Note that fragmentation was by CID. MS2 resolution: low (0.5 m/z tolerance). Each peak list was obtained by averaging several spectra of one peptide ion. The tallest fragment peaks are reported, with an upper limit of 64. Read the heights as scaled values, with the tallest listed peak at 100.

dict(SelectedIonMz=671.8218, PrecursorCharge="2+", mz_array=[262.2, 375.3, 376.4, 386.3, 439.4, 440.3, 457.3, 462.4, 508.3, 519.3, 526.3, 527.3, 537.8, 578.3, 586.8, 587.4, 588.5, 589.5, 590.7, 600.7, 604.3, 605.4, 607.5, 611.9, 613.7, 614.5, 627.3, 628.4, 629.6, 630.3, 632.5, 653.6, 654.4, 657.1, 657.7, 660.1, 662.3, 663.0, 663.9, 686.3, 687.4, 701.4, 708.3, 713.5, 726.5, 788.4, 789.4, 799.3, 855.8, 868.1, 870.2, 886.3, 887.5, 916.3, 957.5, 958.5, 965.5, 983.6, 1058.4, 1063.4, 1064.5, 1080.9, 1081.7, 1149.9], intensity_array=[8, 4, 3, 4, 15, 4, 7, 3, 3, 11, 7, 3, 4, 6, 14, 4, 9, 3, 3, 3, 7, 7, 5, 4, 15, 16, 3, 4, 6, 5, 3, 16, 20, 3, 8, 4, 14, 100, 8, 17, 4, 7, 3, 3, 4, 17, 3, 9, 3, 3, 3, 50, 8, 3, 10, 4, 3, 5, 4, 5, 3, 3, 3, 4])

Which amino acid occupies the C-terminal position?
That is arginine (R).

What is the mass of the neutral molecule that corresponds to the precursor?
The neutral mass is 1341.629 Da, from (m/z − 1.00728) × 2.

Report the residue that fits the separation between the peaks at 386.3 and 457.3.
The difference is 71.0, which corresponds to alanine (A), residue mass 71.0.

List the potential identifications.
GINTASIS[Phospho]GSISR
Match confidence: confident

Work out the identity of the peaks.
- y2, 262.2
- y3, 375.3
- b4, 386.3
- b5-H2O, 439.4
- b5, 457.3
- y4, 462.4
- y5, 519.3
- b6-H2O, 526.3
- y11-H3PO4++, 537.8
- y11++, 586.8
- prec-H2O++, 663.0
- y6, 686.3
- y6 isotope, 687.4
- y7-H3PO4, 701.4
- b8-H3PO4, 726.5
- y8-H3PO4, 788.4
- y8-H3PO4 isotope, 789.4
- y7, 799.3
- y8, 886.3
- y8 isotope, 887.5
- y9, 957.5
- y9 isotope, 958.5
- b11-H3PO4, 983.6